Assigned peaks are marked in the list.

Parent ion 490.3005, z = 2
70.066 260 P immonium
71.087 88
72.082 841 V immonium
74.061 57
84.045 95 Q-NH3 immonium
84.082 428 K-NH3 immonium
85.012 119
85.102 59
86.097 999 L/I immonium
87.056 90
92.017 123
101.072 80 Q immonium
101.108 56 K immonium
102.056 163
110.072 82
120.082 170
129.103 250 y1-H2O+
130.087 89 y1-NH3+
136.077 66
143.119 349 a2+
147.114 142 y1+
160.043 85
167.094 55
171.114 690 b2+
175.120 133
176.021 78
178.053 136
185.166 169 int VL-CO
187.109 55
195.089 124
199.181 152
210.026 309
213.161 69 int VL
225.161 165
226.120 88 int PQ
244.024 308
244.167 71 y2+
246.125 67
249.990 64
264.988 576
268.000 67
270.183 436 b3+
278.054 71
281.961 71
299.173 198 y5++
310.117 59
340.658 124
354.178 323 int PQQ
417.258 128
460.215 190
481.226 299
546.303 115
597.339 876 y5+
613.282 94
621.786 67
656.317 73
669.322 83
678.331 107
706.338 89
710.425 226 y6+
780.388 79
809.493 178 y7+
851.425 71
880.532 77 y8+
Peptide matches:
1. VAVLPQQPK | 99%
Modified residues: none | Calculated mass: 978.5862 Da | Bonds covered: 6 of 8 | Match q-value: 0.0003 | Measured neutral mass: 978.586 Da | Residues whose order the peaks leave open: P5-Q7

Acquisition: Proteins were subjected to digestion with trypsin. Spectra from Q Exactive.